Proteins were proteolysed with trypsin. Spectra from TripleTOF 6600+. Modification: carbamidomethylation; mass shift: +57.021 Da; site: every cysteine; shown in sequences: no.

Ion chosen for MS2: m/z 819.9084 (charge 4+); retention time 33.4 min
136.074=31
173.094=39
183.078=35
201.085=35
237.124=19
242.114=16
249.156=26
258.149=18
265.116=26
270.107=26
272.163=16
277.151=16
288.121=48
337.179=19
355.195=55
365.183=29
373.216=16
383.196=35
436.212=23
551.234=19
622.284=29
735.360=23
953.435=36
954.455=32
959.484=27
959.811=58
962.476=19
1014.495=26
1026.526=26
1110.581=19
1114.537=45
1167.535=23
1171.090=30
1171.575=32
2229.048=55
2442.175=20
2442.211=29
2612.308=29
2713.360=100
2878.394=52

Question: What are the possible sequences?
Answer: EASIYTGITLAEYLRDQGKDVSMIADSSSR (99%)

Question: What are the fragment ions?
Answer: 436.212 = y4, 551.234 = y5, 622.284 = y6, 735.360 = y7, 953.435 = y9, 1167.535 = y11, 1014.495 = y18^2, 1114.537 = y20^2, 1171.090 = y21^2, 2442.175 = y22, 2612.308 = y24, 2713.360 = y25, 959.484 = y26^3, 201.085 = b2, 288.121 = b3, 183.078 = b2-H2O, 270.107 = b3-H2O, 383.196 = b4-H2O, 954.455 = b17-NH3^2, 173.094 = a2, 272.163 = internal-ASI, 136.074 = immonium Y, 959.811 = y26^3 iso1

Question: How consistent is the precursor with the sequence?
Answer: Theory gives m/z 819.9068; the error is then +2.0 ppm.

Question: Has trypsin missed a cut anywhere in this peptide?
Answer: 2, C-terminal to R15 and K19.

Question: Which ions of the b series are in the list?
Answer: b2 and b3.

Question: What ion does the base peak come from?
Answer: Assignment for m/z 2713.360: y25, i.e. the last 25 residues (TGITLAEYLRDQGKDVSMIADSSSR), charge 1+.